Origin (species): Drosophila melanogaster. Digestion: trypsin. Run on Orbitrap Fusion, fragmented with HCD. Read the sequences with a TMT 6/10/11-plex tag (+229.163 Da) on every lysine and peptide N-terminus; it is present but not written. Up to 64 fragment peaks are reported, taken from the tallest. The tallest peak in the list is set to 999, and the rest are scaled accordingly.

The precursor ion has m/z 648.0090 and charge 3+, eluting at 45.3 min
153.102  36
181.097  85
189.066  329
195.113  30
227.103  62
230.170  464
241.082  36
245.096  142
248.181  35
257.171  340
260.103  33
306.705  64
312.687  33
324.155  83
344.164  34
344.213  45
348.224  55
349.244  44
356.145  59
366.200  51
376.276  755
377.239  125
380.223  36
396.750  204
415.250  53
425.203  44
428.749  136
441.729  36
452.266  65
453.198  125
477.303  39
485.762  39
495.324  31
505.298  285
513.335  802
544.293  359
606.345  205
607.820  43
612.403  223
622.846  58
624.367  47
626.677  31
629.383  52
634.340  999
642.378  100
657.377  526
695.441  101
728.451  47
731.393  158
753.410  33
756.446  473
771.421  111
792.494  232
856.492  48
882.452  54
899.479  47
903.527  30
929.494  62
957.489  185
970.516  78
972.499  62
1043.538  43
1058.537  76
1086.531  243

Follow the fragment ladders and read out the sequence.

The neutral mass is 1941.005 Da for the 3+ precursor at m/z 648.0090.

y ladder (C-terminus first), start = water + proton (19.018):
y1 376.276: +357.258 = K(+229.16)
y2 513.335: +137.059 = H
y3 612.403: +99.068 = V
y5 856.492: +244.089 = a gap, perhaps D + E, or M(+15.99) + P
The gap from the last y ion to the whole peptide (MH+) is 1085.52, which corresponds to unidentified residues

b ions read from the N-terminal end; the starting point is a proton (1.007):
b1 377.239: +376.232 = F with the terminal +229.16
b2 505.298: +128.059 = Q
b3 634.340: +129.042 = E
b4 731.393: +97.053 = P
b6 957.489: +226.096 = a gap, perhaps E + P
b7 1086.531: +129.042 = E

Result: FQEP[gap 226.096]E[gap 244.089]VHK, incomplete where a mass is shown.

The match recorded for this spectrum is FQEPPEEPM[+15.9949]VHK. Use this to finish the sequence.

Gap 226.096 -> PE (226.095)
Gap 244.089 -> PM[+15.9949] (244.088)
Total: 1941.007 Da calculated, 1941.005 Da from the precursor.

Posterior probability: 99%
Fragment assignments: 195.113 is PP internal; 227.103 is EP internal; 230.170 is whole tag; 245.096 is PM[+15.9949] internal; 257.171 is y2^2; 306.705 is y3^2; 324.155 is EPP internal; 344.164 is PM[+15.9949]V internal; 348.224 is y4-CH4SO^2; 349.244 is a1; 356.145 is PEE internal; 376.276 is y1; 377.239 is b1; 380.223 is y4^2; 396.750 is y5-CH4SO^2; 428.749 is y5^2; 453.198 is EPPE internal; 477.303 is a2; 495.324 is y2-H2O; 505.298 is b2; 513.335 is y2; 606.345 is a3; 612.403 is y3; 626.677 is p-CH4SO^3; 634.340 is b3; 695.441 is y4-CH4SO; 731.393 is b4; 792.494 is y5-CH4SO; 856.492 is y5; 929.494 is a6; 957.489 is b6; 1058.537 is a7; 1086.531 is b7